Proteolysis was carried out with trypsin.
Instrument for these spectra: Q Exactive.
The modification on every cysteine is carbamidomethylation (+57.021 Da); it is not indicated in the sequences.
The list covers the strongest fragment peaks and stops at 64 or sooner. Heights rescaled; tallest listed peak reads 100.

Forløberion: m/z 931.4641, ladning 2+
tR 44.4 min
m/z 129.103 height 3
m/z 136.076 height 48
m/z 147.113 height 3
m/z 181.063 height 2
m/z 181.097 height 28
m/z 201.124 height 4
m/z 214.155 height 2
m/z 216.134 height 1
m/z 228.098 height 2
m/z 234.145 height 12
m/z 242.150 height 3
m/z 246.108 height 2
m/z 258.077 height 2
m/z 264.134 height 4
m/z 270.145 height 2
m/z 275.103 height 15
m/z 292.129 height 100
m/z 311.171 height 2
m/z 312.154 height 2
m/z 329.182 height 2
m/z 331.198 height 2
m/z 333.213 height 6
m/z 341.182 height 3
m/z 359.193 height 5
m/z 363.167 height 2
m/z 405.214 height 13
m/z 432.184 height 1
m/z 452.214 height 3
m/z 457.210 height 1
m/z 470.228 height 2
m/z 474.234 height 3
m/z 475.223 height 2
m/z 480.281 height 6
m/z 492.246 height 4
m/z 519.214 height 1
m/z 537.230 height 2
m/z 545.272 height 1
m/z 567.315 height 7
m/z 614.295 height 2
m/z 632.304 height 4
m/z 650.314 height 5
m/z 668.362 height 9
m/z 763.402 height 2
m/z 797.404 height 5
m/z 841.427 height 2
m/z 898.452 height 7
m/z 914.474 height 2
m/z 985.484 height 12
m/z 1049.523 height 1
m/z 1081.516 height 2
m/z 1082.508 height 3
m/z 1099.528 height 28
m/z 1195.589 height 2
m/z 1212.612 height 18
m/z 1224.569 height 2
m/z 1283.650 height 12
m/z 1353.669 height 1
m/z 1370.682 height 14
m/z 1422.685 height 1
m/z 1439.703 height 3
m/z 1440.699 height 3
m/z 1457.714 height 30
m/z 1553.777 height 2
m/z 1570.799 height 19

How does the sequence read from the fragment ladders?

The precursor is at m/z 931.4641, its charge is 2+, and its neutral mass is 1860.914 Da.

y series (read from the C-terminus; start 19.018, water plus a proton):
y1 147.113: +128.095 = K
y2 234.145: +87.032 = S
y3 333.213: +99.068 = V
y4 480.281: +147.068 = F
y5 567.315: +87.034 = S
y6 668.362: +101.047 = T
y7 797.404: +129.042 = E
y8 898.452: +101.048 = T
y9 985.484: +87.032 = S
y10 1099.528: +114.044 = N
y11 1212.612: +113.084 = L/I
y12 1283.650: +71.038 = A
y13 1370.682: +87.032 = S
y14 1457.714: +87.032 = S
y15 1570.799: +113.085 = L/I
Difference between MH+ and the last y ion: 291.12 = a gap that could be Q + Y

b series, read from the N-terminus, starting from a proton (1.007):
b2 292.129: +291.122 = a gap that could be Q + Y
b3 405.214: +113.085 = L/I
b4 492.246: +87.032 = S
b6 650.314: +158.068 = a gap that could be A + S, or G + T
b7 763.402: +113.088 = L/I

These singly charged ions give only part of the sequence: {291.122}LSSALNSTETSFVSK. L is written for L/I.

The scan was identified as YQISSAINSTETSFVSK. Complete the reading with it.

291.122: YQ, 291.122 by calculation
Total: 1860.911 Da calculated, 1860.914 Da from the precursor.

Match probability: 99%
Annotated peaks:
129.103 y1-H2O
136.076 Y immonium
147.113 y1
201.124 int(IS)
214.155 int(QI-CO)
216.134 y2-H2O
228.098 int(SSA-H2O)
234.145 y2
242.150 int(QI)
246.108 int(SSA)
264.134 a2
275.103 b2-NH3
292.129 b2
311.171 int(QIS-H2O)
329.182 int(QIS)
333.213 y3
359.193 int(ISSA)
405.214 b3
474.234 b4-H2O
475.223 b4-NH3
480.281 y4
492.246 b4
567.315 y5
632.304 b6-H2O
650.314 b6
668.362 y6
763.402 b7
797.404 y7
898.452 y8
985.484 y9
1081.516 y10-H2O
1082.508 y10-NH3
1099.528 y10
1195.589 y11-NH3
1212.612 y11
1283.650 y12
1370.682 y13
1439.703 y14-H2O
1440.699 y14-NH3
1457.714 y14
1553.777 y15-NH3
1570.799 y15